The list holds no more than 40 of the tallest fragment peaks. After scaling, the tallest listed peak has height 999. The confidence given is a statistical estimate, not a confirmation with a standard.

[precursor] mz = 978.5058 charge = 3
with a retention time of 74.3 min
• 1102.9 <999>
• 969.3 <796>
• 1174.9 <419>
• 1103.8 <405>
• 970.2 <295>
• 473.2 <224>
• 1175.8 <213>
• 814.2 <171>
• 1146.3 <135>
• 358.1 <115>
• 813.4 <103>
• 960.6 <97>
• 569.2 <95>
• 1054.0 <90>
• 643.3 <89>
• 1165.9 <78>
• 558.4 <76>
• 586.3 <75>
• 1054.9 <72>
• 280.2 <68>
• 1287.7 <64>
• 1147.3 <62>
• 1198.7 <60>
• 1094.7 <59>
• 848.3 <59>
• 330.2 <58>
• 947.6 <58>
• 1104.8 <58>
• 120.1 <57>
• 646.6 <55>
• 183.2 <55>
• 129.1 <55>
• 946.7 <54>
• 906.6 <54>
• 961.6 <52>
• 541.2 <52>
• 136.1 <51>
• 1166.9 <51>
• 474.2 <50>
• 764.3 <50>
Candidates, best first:
  C(+39.99)DVDLGSPGIPVDVSELVGTLKRPSSPR (40%)
Peak labels:
y21++: 1102.9
y18++: 969.3
y23++: 1174.9
b4: 473.2
y22++: 1146.3
b3: 358.1
y15++: 813.4
b5-NH3: 569.2
b21++ or y20++: 1054.0
b6: 643.3
b5: 586.3
a3: 330.2
y18+++: 646.6
b4 13C: 474.2

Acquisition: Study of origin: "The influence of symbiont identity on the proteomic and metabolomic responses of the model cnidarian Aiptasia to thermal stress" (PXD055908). Sample origin: Exaiptasia diaphana. Proteolysis: trypsin. Peptides were fragmented with HCD and the spectra were recorded on Orbitrap Fusion Lumos. Fragment masses are of low resolution, good to about 0.5 m/z.